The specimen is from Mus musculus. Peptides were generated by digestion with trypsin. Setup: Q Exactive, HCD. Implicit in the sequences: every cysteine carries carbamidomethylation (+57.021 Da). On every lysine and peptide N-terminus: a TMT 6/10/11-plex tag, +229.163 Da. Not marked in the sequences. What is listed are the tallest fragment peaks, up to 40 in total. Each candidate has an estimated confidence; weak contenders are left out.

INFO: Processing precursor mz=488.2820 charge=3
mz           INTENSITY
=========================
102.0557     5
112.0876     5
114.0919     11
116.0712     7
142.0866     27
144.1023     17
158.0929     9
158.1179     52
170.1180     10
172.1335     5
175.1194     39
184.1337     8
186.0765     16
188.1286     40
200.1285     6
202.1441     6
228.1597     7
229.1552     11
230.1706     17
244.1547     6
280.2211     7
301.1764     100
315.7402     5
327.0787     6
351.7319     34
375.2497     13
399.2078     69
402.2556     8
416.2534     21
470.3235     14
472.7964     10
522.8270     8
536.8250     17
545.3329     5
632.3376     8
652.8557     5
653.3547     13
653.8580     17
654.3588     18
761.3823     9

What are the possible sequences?
KDELQSER - 99%

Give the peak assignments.
- imm E, 102.0557
- imm R-NH3, 112.0876
- y1-NH3, 158.0929
- y1, 175.1194
- whole tag, 230.1706
- b2++, 351.7319
- b3++, 416.2534
- b4++, 472.7964
- b5++, 536.8250
- y5, 632.3376
- y6, 761.3823

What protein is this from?
Structural maintenance of chromosomes protein 3 (Smc3, Q9CW03), residues 462 to 469.